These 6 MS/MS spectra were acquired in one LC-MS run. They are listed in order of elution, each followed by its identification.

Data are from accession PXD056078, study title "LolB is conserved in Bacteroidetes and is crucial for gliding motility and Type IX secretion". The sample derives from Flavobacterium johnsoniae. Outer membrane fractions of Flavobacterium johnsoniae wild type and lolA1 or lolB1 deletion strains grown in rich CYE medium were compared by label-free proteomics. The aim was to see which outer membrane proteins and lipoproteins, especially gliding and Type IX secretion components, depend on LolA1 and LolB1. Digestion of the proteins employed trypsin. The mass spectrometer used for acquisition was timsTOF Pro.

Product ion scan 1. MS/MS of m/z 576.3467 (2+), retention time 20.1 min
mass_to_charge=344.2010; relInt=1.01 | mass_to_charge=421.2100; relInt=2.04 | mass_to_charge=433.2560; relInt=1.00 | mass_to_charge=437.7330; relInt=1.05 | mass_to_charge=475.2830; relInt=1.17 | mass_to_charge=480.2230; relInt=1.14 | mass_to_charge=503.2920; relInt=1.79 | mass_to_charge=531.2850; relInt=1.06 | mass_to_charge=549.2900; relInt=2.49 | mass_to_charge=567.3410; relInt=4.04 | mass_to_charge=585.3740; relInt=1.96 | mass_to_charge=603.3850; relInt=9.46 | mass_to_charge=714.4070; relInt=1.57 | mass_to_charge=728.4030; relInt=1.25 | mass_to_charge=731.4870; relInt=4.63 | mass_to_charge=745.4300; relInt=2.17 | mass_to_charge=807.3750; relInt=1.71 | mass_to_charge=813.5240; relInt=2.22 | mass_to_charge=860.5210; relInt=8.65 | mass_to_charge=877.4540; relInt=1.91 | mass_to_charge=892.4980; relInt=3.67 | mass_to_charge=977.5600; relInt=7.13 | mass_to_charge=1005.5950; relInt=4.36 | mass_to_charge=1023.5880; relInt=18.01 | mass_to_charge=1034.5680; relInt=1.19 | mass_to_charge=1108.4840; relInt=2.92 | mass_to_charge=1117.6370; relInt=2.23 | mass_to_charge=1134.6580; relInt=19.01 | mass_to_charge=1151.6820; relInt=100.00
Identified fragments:
603.3850  y5
731.4870  y6 +K
860.5210  y7 +E
1023.5880  y8 +Y
421.2100  b3 +KYE
745.4300  b6 +KPV
892.4980  b7 +F
1005.5950  b8 +L
503.2920  b8^2
531.2850  b4-H2O
728.4030  b6-NH3
567.3410  prec-H2O^2
1151.6820  prec
344.2010  PVF internal
Candidates:
  KYEKPVFLK (prob. 99%)
Observed mass: 1150.679 Da

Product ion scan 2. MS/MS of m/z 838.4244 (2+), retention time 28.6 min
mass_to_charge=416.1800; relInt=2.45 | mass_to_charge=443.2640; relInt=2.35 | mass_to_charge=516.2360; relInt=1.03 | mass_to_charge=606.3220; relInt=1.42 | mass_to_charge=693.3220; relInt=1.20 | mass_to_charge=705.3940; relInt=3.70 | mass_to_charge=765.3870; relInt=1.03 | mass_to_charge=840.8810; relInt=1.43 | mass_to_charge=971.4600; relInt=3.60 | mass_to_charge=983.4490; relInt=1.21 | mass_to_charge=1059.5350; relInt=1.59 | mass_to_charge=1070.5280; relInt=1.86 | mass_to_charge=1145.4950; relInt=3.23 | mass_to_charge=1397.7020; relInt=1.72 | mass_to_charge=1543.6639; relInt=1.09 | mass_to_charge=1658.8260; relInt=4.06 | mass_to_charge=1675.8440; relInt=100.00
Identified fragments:
971.4600  y8
1070.5280  y9 +V
443.2640  b4
606.3220  b5 +Y
705.3940  b6 +V
1675.8440  prec
Candidates:
  KSNIYVSANYFNQK (prob. 90%)
Observed mass: 1674.834 Da

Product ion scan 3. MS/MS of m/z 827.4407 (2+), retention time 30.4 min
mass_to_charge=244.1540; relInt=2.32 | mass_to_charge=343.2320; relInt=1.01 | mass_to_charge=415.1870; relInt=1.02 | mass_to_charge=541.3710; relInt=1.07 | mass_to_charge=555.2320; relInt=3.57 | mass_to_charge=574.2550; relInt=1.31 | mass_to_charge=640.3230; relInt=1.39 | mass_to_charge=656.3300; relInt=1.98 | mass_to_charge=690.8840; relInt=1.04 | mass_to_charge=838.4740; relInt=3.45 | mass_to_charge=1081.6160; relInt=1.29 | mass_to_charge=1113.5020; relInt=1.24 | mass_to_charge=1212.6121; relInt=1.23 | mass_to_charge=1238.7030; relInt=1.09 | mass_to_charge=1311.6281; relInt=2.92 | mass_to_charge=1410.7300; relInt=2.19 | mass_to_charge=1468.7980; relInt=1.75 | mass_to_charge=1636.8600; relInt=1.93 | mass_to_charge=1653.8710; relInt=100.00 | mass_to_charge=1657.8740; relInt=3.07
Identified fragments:
343.2320  y3 +VPK
541.3710  y5 +VV
1081.6160  y10
415.1870  b4
1113.5020  b11
1311.6281  b13 +VV
656.3300  b13^2
1410.7300  b14 +V
838.4740  y8-H2O
555.2320  b6-H2O
1653.8710  prec
Candidates:
  DALDSAPKEADVVVPK (prob. 90%)
Observed mass: 1652.867 Da

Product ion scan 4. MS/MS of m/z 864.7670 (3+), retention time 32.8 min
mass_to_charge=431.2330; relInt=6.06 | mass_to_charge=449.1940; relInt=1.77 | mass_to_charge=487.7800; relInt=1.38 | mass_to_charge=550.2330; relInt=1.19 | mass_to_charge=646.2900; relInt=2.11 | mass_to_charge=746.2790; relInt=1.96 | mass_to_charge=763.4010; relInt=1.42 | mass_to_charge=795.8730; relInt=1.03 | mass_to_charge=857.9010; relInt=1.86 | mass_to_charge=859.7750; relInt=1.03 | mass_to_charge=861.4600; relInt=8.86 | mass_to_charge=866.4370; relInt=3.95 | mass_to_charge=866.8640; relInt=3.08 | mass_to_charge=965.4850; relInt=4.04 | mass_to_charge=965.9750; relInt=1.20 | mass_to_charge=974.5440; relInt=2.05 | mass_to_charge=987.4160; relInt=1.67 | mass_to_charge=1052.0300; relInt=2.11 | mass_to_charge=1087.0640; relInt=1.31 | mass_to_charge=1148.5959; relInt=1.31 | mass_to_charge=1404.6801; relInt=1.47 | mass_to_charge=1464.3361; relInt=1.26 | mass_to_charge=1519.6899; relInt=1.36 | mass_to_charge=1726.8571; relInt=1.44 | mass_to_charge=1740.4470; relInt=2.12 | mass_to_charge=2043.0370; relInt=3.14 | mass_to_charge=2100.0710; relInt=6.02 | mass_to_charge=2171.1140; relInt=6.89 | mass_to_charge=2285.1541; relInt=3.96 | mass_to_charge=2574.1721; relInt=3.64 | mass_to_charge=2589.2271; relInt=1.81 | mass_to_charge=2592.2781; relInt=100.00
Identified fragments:
861.4600  y7
431.2330  y7^2
974.5440  y8 +L
487.7800  y8^2
965.4850  y16^2
2043.0370  y17 +L
2100.0710  y18 +G
2171.1140  y19 +A
2285.1541  y20 +N
550.2330  b6
1519.6899  b14
646.2900  b7-NH3
857.9010  b16-NH3^2
2592.2781  prec
Candidates:
  GSYNAGLGYYKEESVLPGQKFER (prob. 90%)
Observed mass: 2591.279 Da

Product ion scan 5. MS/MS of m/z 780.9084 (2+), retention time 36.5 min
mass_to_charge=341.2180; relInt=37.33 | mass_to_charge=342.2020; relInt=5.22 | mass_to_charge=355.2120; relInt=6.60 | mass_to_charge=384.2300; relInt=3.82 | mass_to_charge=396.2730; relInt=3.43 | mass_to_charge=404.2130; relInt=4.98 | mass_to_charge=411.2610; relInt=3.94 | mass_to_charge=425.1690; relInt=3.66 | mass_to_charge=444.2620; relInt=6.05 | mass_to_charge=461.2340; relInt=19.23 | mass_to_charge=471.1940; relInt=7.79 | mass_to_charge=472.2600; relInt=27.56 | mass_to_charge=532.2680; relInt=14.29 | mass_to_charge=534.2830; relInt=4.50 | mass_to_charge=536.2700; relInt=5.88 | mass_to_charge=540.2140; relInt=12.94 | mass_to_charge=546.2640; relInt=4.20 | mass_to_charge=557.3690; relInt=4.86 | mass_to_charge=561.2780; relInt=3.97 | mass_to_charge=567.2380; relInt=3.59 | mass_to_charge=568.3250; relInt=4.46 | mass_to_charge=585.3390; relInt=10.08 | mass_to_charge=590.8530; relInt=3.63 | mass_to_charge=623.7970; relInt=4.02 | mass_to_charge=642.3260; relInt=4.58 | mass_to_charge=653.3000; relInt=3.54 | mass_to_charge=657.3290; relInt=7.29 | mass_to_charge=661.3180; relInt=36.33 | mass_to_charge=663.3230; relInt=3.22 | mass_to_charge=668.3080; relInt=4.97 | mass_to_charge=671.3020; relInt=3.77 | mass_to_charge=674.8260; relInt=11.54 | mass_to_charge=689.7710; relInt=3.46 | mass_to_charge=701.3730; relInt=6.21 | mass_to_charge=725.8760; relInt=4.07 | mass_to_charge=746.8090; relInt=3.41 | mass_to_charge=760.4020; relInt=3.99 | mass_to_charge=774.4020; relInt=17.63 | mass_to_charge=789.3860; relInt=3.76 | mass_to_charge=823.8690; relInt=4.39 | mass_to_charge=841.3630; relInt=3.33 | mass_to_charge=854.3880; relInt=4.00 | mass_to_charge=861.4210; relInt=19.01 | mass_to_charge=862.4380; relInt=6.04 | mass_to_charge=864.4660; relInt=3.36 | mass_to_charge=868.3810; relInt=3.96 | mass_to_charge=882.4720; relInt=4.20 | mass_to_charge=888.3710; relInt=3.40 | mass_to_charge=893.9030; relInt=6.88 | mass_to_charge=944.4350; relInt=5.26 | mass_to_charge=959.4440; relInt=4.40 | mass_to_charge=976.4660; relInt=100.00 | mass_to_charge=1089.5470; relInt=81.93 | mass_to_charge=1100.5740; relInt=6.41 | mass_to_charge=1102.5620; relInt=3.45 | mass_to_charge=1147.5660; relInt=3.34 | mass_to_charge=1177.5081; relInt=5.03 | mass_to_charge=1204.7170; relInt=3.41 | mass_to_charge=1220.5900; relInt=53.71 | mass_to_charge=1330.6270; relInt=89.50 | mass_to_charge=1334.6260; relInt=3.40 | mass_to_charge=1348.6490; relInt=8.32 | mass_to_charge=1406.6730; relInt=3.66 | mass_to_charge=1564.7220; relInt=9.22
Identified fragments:
404.2130  y4
461.2340  y5 +G
532.2680  y6 +A
661.3180  y7 +E
774.4020  y8 +L
861.4210  y9 +S
976.4660  y10 +D
1089.5470  y11 +I
1220.5900  y12 +M
1348.6490  y13 +Q
674.8260  y13^2
341.2180  b3 +IVQ
472.2600  b4 +M
585.3390  b5 +I
1100.5740  b10
959.4440  y10-NH3
536.2700  y11-H2O^2
1330.6270  y13-H2O
568.3250  b5-NH3
882.4720  b8-H2O
444.2620  a4
Candidates:
  IVQMIDSLEAGGAEK (prob. 90%)
Observed mass: 1559.802 Da

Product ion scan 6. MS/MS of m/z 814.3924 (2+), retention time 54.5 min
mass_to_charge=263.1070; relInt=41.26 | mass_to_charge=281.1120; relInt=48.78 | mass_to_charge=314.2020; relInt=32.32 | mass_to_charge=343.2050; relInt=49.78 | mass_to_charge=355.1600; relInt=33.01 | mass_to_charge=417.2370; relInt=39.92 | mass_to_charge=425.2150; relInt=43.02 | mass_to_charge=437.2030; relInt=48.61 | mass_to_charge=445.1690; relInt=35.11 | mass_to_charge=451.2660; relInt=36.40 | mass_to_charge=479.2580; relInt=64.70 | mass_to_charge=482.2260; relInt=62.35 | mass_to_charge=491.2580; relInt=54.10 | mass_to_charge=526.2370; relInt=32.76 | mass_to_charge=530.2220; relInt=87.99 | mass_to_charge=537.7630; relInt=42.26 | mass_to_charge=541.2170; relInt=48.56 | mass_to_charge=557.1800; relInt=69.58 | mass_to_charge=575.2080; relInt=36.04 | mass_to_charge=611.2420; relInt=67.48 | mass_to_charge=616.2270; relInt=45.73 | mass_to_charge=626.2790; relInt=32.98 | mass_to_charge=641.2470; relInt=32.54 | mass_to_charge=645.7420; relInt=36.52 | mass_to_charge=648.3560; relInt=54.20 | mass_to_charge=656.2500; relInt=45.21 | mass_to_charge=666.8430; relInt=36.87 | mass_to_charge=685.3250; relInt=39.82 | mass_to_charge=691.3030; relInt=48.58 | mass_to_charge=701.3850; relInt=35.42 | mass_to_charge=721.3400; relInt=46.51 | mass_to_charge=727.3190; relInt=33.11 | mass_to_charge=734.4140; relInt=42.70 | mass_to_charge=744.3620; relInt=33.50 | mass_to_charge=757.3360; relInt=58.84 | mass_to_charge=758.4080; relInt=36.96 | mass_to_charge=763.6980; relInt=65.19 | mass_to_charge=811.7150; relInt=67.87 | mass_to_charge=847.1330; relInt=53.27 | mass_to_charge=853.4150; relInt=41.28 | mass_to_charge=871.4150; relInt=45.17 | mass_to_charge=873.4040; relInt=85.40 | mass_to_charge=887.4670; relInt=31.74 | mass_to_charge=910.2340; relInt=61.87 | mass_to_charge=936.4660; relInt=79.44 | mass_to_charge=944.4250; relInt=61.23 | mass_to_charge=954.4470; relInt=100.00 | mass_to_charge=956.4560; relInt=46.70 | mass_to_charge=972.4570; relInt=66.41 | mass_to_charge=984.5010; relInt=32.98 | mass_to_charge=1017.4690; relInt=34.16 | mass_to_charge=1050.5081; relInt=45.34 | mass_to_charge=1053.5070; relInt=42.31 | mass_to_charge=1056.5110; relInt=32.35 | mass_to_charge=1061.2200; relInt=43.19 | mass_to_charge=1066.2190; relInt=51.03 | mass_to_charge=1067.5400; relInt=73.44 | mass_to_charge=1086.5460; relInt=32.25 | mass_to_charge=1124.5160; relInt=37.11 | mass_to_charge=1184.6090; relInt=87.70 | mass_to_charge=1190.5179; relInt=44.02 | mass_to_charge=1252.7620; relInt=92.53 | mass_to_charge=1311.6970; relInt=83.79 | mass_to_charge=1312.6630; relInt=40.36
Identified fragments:
281.1120  y2 +DF
873.4040  b8
972.4570  b9 +V
1184.6090  b11 +IV
727.3190  b7-NH3
954.4470  b9-H2O
1067.5400  b10-H2O
Candidates:
  TLSDNNVEVIVYDF (prob. 90%)
Observed mass: 1626.770 Da